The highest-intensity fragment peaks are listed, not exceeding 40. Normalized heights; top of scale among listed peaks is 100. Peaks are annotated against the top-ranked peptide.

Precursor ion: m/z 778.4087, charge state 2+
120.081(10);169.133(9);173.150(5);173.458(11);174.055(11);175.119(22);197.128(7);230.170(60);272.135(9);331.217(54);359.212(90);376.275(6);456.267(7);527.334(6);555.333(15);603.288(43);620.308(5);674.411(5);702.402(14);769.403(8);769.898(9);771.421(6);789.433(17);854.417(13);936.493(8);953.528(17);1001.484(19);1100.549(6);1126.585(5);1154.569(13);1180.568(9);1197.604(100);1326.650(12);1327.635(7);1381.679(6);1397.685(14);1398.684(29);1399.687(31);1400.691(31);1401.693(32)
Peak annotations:
175.119: y1 +R
620.308: y4 +W[+31.9898]LN
854.417: y6 +SF
1001.484: y7 +F
1100.549: y8 +V
1197.604: y9 +P
359.212: b1 +[+229.1629]-E
456.267: b2 +P
555.333: b3 +V
702.402: b4 +F
789.433: b5 +S
936.493: b6 +F
1154.569: b7 +W[+31.9898]
272.135: y2-NH3
603.288: y4-NH3
1180.568: y9-NH3
771.421: b5-H2O
331.217: a1
527.334: a3
769.403: p-H2O++
769.898: p-NH3++
169.133: int. PV-CO
197.128: int. PV
120.081: immonium F
230.170: whole tag
Top hit: [+229.1629]-EPVFSFW[+31.9898]LNR (high)
Modifications: a TMT 6/10/11-plex tag on the N-terminus and dioxidation on W7
Formula: C71[13C]4H107N16[15N]O19
Theoretical neutral mass: 1554.8034 Da
Explained intensity: 72%
Cleavages seen: 8 of 9
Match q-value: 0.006
Observed mass: 1554.803 Da

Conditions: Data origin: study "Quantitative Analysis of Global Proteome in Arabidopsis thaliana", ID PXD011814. The sample analysed here came from Arabidopsis thaliana. Sample conditions: material: seedling. For digestion, trypsin was used. The measurements used Q Exactive as the mass spectrometer and HCD for fragmentation.